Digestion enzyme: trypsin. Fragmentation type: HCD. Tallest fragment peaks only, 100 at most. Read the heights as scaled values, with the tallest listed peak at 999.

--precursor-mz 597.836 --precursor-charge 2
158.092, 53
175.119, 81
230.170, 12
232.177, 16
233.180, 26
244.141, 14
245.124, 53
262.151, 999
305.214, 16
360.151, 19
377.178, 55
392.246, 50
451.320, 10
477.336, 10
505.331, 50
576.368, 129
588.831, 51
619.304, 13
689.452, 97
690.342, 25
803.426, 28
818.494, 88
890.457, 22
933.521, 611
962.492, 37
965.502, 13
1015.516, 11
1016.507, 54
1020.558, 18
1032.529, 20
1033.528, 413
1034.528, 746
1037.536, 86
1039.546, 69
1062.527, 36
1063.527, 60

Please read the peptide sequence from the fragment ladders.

The precursor has m/z 597.836 and charge 2+, which gives a neutral mass of 1193.657 Da.

The y series is read from the C-terminus and starts from water plus a proton (19.018):
y1 175.119: +156.101 = R
y2 262.151: +87.032 = S
y3 377.178: +115.027 = D
y5 619.304: +242.126 = perhaps E + L/I (order unknown)
y6 690.342: +71.038 = A
y7 803.426: +113.084 = L/I
The last y ion falls 391.24 short of MH+, which corresponds to S with the terminal +304.21

b-ion ladder, read starting at the N-terminus, from a single proton (1.007):
b1 392.246: +391.239 = S with the terminal +304.21
b2 505.331: +113.085 = L/I
b3 576.368: +71.037 = A
b4 689.452: +113.084 = L/I
b5 818.494: +129.042 = E
b6 933.521: +115.027 = D
b7 1020.558: +87.037 = S
Step from the last b ion to MH+ less water: 156.10 = R

Match: (tmtpro)-SLAIEDSR, calculated mass 1193.658 Da. The ladders do not distinguish L from I.

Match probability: 0.99
Identified fragments: y2 (262.151); b6 (933.521); b3 (576.368); b4 (689.452); b5 (818.494); y1 (175.119); y3 (377.178); y2-NH3 (245.124); y1-NH3 (158.092); precursor-H2O^2+ (588.831); b1 (392.246); b2 (505.331); y7 (803.426); y6 (690.342); y3-NH3 (360.151); b7 (1020.558); whole tag (305.214); y2-H2O (244.141); y5 (619.304); a2 (477.336)